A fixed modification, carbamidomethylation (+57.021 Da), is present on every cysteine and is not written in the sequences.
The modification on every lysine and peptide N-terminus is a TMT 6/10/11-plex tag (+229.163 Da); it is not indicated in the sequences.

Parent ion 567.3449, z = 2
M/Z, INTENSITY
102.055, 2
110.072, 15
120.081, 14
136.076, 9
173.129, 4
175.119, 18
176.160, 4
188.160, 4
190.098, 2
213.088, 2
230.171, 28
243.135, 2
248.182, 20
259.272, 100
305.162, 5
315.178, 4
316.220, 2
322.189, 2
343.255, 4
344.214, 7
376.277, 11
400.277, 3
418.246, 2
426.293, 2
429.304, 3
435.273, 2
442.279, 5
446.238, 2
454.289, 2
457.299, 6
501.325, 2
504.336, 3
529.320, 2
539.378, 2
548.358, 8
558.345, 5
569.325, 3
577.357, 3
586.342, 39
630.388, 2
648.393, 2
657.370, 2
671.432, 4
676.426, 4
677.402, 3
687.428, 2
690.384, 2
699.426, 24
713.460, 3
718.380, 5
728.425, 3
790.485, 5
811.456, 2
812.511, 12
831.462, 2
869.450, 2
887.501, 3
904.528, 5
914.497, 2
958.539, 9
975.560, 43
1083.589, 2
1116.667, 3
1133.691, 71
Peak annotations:
175.119 y1 +R
322.189 y2 +F
435.273 y3 +L
548.358 y4 +I
677.402 y5 +E
790.485 y6 +I
344.214 b1 +N
457.299 b2 +I
586.342 b3 +E
699.426 b4 +I
812.511 b5 +L
305.162 y2-NH3
418.246 y3-NH3
316.220 a1
429.304 a2
671.432 a4
558.345 precursor-H2O^2
1133.691 precursor
102.055 Imm-E
120.081 Imm-F
230.171 whole tag
Ranked matches:
- NIEILFR, high, 99%
Formula: C50[13C]4H89N12[15N]O13 | Monoisotopic mass: 1132.6807 Da | Bonds covered: 6 of 6 | Protein match: ATP-dependent DNA helicase RecQ (recQ, O34748) | Residues: 157-163 | Neutral mass: 1132.675 Da | Residues the ladder does not order: none

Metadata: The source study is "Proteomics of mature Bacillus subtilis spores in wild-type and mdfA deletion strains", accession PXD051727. The sample was prepared from Bacillus subtilis PY79. The sample: strain: PY79; material: mature spores; extract: high pH reversed-phase peptide fraction; fraction: 6. Digestion: trypsin. Instrument of acquisition: Orbitrap Fusion.